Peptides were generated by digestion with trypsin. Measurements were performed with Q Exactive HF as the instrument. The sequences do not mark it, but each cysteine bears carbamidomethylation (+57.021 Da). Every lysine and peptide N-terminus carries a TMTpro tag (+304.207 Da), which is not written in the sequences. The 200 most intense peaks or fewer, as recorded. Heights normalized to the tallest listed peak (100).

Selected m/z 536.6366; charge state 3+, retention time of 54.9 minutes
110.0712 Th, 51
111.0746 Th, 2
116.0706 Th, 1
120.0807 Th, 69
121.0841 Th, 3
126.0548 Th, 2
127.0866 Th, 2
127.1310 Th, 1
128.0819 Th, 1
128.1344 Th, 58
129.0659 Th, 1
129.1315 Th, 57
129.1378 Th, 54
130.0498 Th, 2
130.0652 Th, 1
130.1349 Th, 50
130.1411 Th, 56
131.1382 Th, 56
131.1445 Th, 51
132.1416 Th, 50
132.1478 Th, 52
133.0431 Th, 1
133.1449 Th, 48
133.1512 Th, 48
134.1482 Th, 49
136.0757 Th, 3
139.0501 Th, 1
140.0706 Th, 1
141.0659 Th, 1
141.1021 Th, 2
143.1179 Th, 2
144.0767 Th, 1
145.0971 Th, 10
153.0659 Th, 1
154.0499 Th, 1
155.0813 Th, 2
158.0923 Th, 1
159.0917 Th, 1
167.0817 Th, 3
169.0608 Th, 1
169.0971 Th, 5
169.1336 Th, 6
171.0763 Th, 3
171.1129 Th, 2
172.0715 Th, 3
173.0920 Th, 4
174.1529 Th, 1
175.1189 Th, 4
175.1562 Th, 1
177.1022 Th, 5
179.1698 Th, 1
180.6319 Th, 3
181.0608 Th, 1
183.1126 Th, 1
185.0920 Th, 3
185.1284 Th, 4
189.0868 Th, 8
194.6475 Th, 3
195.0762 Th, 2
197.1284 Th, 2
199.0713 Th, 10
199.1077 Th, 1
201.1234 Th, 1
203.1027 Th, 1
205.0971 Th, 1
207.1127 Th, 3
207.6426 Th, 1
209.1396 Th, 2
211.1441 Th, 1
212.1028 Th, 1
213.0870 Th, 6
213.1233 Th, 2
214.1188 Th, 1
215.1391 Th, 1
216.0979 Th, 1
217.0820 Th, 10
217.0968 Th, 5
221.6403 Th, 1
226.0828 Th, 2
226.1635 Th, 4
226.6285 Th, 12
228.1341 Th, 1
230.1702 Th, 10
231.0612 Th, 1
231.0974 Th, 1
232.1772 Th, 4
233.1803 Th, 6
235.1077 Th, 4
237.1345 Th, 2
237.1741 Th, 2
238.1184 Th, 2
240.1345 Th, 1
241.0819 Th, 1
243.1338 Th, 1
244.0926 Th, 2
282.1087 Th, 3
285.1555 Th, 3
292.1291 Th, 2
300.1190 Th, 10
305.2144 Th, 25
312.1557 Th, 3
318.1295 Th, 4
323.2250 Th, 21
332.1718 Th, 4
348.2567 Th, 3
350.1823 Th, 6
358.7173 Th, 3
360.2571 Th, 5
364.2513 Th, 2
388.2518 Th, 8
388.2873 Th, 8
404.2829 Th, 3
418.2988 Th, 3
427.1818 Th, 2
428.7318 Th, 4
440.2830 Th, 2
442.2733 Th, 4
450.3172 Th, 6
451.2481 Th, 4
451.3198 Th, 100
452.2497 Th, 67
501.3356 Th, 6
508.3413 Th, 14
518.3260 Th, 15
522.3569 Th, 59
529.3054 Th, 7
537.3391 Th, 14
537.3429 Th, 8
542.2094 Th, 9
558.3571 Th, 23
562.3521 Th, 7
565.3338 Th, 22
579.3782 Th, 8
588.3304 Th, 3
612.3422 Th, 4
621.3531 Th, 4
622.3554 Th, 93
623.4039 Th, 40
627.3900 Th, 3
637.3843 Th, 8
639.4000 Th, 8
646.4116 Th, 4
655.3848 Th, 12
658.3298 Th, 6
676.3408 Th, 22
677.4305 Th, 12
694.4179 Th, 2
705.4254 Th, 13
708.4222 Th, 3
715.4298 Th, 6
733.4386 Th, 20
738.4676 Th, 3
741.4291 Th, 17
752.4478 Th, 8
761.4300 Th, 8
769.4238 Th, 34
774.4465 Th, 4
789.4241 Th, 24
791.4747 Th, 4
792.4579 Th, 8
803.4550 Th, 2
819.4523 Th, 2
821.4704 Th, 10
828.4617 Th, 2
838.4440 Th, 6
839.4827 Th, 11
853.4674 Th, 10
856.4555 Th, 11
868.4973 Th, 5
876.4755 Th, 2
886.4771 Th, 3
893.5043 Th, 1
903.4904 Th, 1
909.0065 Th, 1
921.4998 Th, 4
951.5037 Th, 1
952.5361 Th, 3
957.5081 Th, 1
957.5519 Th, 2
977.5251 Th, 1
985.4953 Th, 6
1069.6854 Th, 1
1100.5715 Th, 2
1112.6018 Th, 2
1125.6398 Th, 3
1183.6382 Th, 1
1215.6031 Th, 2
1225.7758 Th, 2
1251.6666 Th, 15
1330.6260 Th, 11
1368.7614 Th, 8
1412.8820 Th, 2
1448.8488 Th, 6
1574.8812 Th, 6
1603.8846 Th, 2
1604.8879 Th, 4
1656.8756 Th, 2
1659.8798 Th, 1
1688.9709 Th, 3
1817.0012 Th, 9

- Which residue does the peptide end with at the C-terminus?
  Lysine (K)

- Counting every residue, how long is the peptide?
  A total of 9 residues.

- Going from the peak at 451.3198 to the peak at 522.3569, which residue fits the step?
  Between the peaks lies a gap of 71.0371, matching alanine (A), for which the residue mass is 71.0371.

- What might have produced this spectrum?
  M(+15.99)IGFSETAK
How sure: 99%

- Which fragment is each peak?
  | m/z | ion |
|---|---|
| 120.0807 | Imm-F |
| 121.0841 | Imm-F 13C |
| 127.1310 | reporter ion |
| 128.1344 | reporter ion |
| 129.1315 | reporter ion |
| 129.1378 | reporter ion |
| 130.1349 | reporter ion |
| 130.1411 | reporter ion |
| 131.1382 | reporter ion |
| 131.1445 | reporter ion |
| 132.1416 | reporter ion |
| 132.1478 | reporter ion |
| 133.1449 | reporter ion |
| 133.1512 | reporter ion |
| 134.1482 | reporter ion |
| 143.1179 | int. IG-CO |
| 145.0971 | int. TA-CO |
| 155.0813 | int. TA-H2O |
| 171.1129 | int. IG |
| 173.0920 | int. TA |
| 177.1022 | int. GF-CO |
| 189.0868 | int. SE-CO |
| 199.0713 | int. SE-H2O |
| 203.1027 | int. ET-CO |
| 205.0971 | int. GF |
| 207.1127 | int. FS-CO |
| 213.0870 | int. ET-H2O |
| 217.0820 | int. SE |
| 217.0968 | int. FS-H2O |
| 226.1635 | y1^2+ |
| 231.0974 | int. ET |
| 235.1077 | int. FS |
| 292.1291 | int. GFS |
| 300.1190 | int. SET-H2O |
| 305.2144 | tag ion |
| 318.1295 | int. SET |
| 451.3198 | y1 |
| 452.2497 | b1 |
| 501.3356 | b2-CH4SO |
| 522.3569 | y2 |
| 558.3571 | b3-CH4SO |
| 565.3338 | b2 |
| 622.3554 | b3 |
| 623.4039 | y3 |
| 705.4254 | b4-CH4SO |
| 741.4291 | a4 |
| 752.4478 | y4 |
| 769.4238 | b4 |
| 792.4579 | b5-CH4SO |
| 821.4704 | y5-H2O |
| 828.4617 | a5 |
| 838.4440 | b5-H2O |
| 839.4827 | y5 |
| 856.4555 | b5 |
| 921.4998 | b6-CH4SO |
| 957.5081 | a6 |
| 985.4953 | b6 |
Probable co-eluting peptide: IDLSHVTSK, charge 3, m/z 536.66; its peaks: y3 639.4000, b3 646.4116, b4 733.4386, y4 738.4676